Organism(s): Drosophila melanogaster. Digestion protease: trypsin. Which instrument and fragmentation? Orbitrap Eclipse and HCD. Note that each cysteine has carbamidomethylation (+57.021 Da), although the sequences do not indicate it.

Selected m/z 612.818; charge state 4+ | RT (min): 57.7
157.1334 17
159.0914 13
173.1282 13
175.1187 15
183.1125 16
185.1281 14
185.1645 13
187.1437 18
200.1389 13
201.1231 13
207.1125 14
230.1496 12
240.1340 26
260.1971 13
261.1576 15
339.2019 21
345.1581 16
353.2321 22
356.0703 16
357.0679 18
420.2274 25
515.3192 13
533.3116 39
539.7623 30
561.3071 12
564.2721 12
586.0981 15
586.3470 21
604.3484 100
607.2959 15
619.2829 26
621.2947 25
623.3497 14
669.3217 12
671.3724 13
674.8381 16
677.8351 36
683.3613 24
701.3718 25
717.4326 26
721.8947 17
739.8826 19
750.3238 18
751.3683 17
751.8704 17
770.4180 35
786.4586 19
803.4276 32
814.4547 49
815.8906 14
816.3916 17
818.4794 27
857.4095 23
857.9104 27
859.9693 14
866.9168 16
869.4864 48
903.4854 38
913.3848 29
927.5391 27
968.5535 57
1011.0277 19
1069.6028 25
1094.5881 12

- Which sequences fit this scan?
  NPSRPQFNHYLFETLALCIK
Match confidence: very strong
Other possibilities: nothing close

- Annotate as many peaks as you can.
  260.1971 = y2+; 345.1581 = int ALC; 420.2274 = y3+; 533.3116 = y4+; 539.7623 = b9++; 604.3484 = y5+; 621.2947 = b10++; 669.3217 = b11-NH3++; 677.8351 = b11++; 717.4326 = y6+; 751.3683 = b12++; 751.8704 = b12++ iso1; 815.8906 = b13++; 816.3916 = b13++ iso1; 818.4794 = y7+; 857.4095 = b14-H2O++; 857.9104 = b14-H2O++ iso1; 1094.5881 = y9+

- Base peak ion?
  You are looking at y5+ at m/z 604.3484, which corresponds to the last 5 residues (ALCIK), charge 1+.

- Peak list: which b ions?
  b9, b10, b11, b12 and b13.

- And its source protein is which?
  Exportin-2 (Cse1, Q9XZU1), residues 611 to 630.